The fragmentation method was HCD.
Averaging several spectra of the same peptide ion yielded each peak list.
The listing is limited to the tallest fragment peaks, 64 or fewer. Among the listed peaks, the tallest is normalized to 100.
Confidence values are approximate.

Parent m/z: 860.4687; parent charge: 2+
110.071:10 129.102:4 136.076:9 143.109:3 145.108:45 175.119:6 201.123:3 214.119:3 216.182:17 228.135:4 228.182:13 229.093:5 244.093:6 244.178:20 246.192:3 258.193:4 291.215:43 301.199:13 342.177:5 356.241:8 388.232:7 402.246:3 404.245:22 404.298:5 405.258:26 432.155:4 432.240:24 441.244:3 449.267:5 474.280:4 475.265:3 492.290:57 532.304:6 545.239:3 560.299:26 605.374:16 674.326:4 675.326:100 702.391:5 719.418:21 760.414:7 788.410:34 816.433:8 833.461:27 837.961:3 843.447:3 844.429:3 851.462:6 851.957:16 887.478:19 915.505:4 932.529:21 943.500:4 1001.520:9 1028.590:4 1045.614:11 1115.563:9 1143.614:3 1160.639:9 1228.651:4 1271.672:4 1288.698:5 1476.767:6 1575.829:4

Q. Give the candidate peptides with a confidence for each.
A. [iTRAQ4plex]-VGMQDIVNNISNK[iTRAQ4plex] 0.99

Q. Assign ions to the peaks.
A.
mz,ion
291.215,y1
405.258,y2
492.290,y3
605.374,y4
719.418,y5
833.461,y6
932.529,y7
1045.614,y8
1160.639,y9
1288.698,y10
1476.767,y12
244.178,b1
301.199,b2
432.240,b3
560.299,b4
675.326,b5
788.410,b6
887.478,b7
1001.520,b8
1115.563,b9
1228.651,b10
388.232,y2-NH3
474.280,y3-H2O
475.265,y3-NH3
702.391,y5-NH3
816.433,y6-NH3
915.505,y7-NH3
1028.590,y8-NH3
1143.614,y9-NH3
1271.672,y10-NH3
216.182,a1
404.245,a3
532.304,a4
760.414,a6
851.462,parent-H2O^2
851.957,parent-NH3^2
201.123,internal-IS
214.119,internal-VN
228.135,internal-NI
229.093,internal-NN
244.093,internal-QD
342.177,internal-NNI
432.155,internal-GMQD
441.244,internal-IVNN
145.108,whole tag